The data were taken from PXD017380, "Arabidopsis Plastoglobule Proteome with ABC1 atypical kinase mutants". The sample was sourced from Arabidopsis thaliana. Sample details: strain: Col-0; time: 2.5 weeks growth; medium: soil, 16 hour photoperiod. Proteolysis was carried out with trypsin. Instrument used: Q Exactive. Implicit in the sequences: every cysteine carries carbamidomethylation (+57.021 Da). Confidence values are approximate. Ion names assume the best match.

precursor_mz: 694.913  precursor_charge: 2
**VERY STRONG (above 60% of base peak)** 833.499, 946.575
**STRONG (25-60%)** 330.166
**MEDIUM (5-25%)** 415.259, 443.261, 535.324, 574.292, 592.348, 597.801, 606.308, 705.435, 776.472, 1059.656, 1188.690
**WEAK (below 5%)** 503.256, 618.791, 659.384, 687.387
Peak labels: [(330.166, "b3"), (535.324, "y5"), (592.348, "y6"), (705.435, "y7"), (776.472, "y8"), (833.499, "y9"), (946.575, "y10"), (1059.656, "y11"), (1188.690, "y12")]
Assignment: SLEILGALGGFALK (near certain, 99%)
Formula: C65H109N15O18
Matched intensity: 83%
Cleavages seen: 8 of 13
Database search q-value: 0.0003
Observed mass: 1387.811 Da
Stretches of unproven order: S1-L2, G10-K14